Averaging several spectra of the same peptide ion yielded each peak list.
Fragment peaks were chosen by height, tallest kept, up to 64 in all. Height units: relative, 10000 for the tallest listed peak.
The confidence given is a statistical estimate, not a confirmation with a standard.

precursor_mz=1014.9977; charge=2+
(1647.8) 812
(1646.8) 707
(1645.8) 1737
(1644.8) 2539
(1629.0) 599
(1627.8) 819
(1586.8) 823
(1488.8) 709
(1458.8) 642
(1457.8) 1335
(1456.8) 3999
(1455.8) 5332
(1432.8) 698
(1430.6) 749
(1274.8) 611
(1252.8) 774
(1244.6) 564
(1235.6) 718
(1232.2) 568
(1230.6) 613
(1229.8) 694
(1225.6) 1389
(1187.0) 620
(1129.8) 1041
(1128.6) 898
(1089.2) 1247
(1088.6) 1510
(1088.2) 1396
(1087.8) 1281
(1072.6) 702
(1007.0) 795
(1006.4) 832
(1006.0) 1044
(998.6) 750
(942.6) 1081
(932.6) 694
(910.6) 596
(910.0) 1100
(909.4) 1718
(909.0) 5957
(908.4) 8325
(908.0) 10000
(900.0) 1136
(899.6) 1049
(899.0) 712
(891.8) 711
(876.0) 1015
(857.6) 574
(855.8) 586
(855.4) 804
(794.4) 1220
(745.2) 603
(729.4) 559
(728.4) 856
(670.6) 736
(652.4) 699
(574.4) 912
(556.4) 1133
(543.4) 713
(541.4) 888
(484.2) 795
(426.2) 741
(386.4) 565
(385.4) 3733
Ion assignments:
| m/z | ion |
|---|---|
| 385.4 | y(3) |
| 386.4 | y(3) isotope |
| 541.4 | y(5) |
| 556.4 | b(5)-H2O |
| 574.4 | b(5) |
| 652.4 | y(6)-NH3 |
| 728.4 | y(13)++ |
| 855.4 | y(7) |
| 899.0 | y(16)-H2O++ |
| 908.0 | y(16)++ |
| 942.6 | y(8) |
| 1006.0 | prec-H2O++ |
| 1128.6 | y(10) |
| 1229.8 | y(11) |
| 1455.8 | y(13) |
| 1456.8 | y(13) isotope |
| 1488.8 | b(13) |
| 1586.8 | y(14) |
| 1627.8 | b(15)-NH3 |
| 1629.0 | b(15)-NH3 isotope |
| 1644.8 | b(15) |
| 1645.8 | b(15) isotope |
Shortlist:
1) ITPMMPETGESWQGVPLR (near certain)
PTMs: none
Cleavages seen: 9 of 17

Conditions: The origin of the sample is Danio rerio. How were the ions fragmented? By CID. Low-resolution MS/MS; allow 0.5 m/z on fragment masses.